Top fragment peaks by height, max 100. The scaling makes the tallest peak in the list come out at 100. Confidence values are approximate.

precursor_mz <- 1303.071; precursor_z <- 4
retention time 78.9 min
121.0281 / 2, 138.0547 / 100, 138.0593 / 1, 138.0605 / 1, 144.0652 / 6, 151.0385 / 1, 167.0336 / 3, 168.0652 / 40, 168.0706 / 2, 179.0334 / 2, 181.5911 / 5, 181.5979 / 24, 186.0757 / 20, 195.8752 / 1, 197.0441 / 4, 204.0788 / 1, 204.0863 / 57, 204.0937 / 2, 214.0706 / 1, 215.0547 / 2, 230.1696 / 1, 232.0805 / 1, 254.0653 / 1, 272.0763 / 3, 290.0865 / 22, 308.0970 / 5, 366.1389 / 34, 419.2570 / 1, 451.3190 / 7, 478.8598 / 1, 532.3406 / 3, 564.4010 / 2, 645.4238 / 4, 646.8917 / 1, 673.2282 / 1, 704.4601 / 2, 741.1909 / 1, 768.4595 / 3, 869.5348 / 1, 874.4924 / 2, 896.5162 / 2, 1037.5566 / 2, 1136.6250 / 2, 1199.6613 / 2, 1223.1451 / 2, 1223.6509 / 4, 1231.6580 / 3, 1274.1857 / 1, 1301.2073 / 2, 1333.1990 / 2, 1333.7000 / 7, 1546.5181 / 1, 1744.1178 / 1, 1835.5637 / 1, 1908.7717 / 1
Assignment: (tmtpro)-NLINDYVSN(HexNAc5Hex5NeuGc3)QTQGM(ox)IK(tmtpro)
How sure: 90%
Mods: a TMTpro tag on the N-terminus, an N-glycan of composition HexNAc5Hex5NeuGc3 on N9, oxidation on M14 and a TMTpro tag on K16
Elemental formula: C197[13C]14H344N32[15N]4O111S
Calculated monoisotopic mass: 5208.2452 Da
Intensity explained: 81%
Taxon: Mus musculus
Measured neutral mass: 5208.255 Da
Fragment annotation: 451.3190 (y1), 564.4010 (y2), 768.4595 (y4), 896.5162 (y5), 419.2570 (b1), 532.3406 (b2), 645.4238 (b3), 874.4924 (b5), 1037.5566 (b6), 1136.6250 (b7), 1223.6509 (b8), 704.4601 (y4-CH4SO), 138.0547 (HexNAc fragment), 144.0652 (HexNAc fragment), 168.0652 (HexNAc-2H2O), 186.0757 (HexNAc-H2O), 204.0863 (HexNAc), 290.0865 (NeuGc-H2O), 308.0970 (NeuGc), 366.1389 (HexHexNAc), 1231.6580 (Y0++), 1333.1990 (Y1++), 1333.7000 (Y1++ 13C)

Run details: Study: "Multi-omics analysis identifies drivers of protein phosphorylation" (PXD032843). The specimen is from Mus musculus. Conditions of this sample: strain: Collaborative Cross strains (mixed in multiplex); material: heart; treatment: fasted 6 hours; extract: Fe-NTA phosphopeptide enrichment; multiplexed samples: male and female mice of 58 Collaborative Cross strains plus pooled reference. Proteolytic enzyme: trypsin. Tandem mass spectra were obtained by HCD.